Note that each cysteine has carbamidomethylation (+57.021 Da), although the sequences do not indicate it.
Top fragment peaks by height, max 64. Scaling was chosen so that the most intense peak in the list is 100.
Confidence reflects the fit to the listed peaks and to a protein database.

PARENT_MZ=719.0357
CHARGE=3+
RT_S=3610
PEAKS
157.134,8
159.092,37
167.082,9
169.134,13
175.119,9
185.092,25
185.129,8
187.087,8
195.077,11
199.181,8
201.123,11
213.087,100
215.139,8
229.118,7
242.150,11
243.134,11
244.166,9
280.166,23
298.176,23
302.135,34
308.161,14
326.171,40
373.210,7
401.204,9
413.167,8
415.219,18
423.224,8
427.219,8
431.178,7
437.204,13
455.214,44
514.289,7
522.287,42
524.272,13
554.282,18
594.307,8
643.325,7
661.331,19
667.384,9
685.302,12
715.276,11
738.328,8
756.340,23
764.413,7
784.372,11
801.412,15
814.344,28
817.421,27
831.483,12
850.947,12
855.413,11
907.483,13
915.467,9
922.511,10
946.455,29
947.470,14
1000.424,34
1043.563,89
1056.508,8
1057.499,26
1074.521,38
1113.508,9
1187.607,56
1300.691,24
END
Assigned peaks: a2 at 185.092, b2-H2O at 195.077, int(EV-CO) at 201.123, b2 at 213.087, int(LE-CO) at 215.139, int(EV) at 229.118, int(IQ) at 242.150, int(LE) at 243.134, a3 at 298.176, int(VSD) at 302.135, b3-H2O at 308.161, b3 at 326.171, int(VSDV) at 401.204, int(SDVI) at 415.219, y3 at 423.224, a4 at 427.219, int(EVSD) at 431.178, b4-H2O at 437.204, b4 at 455.214, y4 at 524.272, b5 at 554.282, y10²⁺ at 594.307, y5-H2O at 643.325, y5 at 661.331, b7-H2O at 738.328, b7 at 756.340, y14²⁺ at 801.412, y7 at 817.421, y15²⁺ at 850.947, b8 at 855.413, y16²⁺ at 915.467, y8 at 946.455, y9-H2O at 1056.508, y9-NH3 at 1057.499, y9 at 1074.521, y10 at 1187.607, y11 at 1300.691
ID: (+26)-EGLEVSDVIIQEGVHTFEK 90%
Intensity explained: 62%
Protein: Gamma-glutamate-cysteine ligase (gshA, Q0KEU8)
Precursor neutral mass: 2154.085 Da
Stretches of unproven order: E1-G2, S6-D7, G13-V14, F17-K19

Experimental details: This sample is of Cupriavidus necator H16 origin. Sample details: strain: H16 (DSM 428); genome: GCA_000009285.2; material: whole cells; setting: chemostat steady state; medium: minimal medium, ammonium limitation (fructose carbon source); dilution rate: 0.25 per hour. The digestion used trypsin. How were the spectra acquired? On Q Exactive HF, using HCD.